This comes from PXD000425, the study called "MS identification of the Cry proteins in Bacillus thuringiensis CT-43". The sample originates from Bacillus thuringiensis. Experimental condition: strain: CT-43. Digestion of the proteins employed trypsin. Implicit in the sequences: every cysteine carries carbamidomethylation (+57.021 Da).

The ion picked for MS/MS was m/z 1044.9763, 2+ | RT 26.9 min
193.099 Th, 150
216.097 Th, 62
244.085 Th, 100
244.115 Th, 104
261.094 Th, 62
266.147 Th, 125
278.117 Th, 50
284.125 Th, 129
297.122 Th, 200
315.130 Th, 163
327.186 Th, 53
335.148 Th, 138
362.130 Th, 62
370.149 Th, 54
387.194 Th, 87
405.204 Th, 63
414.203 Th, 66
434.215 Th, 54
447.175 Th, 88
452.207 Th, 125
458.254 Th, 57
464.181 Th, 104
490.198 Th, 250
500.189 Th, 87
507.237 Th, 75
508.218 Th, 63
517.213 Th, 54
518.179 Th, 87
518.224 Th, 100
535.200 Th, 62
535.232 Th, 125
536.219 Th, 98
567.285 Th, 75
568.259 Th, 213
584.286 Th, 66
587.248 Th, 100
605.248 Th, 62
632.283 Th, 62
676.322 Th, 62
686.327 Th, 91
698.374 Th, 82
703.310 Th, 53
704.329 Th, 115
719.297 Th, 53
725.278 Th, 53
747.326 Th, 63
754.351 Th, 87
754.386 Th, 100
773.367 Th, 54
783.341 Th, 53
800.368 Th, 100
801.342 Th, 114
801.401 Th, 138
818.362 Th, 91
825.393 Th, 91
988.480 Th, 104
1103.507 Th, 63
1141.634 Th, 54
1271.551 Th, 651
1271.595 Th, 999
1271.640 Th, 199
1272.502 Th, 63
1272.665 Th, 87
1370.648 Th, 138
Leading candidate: GYNEAPSVPADYASVYEEK (99%)
PTMs: none
Monoisotopic mass: 2087.9324 Da
Matched intensity: 43%
Backbone bonds with an ion: 9 of 18
Residues whose order the peaks leave open: G1-E4, A5-S7, P9-A10, S14-V15, E17-K19
Ion assignments: 1271.595 = y11; 568.259 = y4; 297.122 = internal-NEA-H2O; 315.130 = internal-NEA; 193.099 = a2; 1370.648 = y12; 284.125 = internal-PAD; 801.342 = b8-NH3; 988.480 = y8; 464.181 = b4; 518.224 = internal-PADYA; 800.368 = b8-H2O; 818.362 = b8; 825.393 = y7; 387.194 = y3-H2O; 518.179 = b5-NH3; 754.351 = y6; 405.204 = y3; 1103.507 = y9; 517.213 = b5-H2O; 719.297 = b7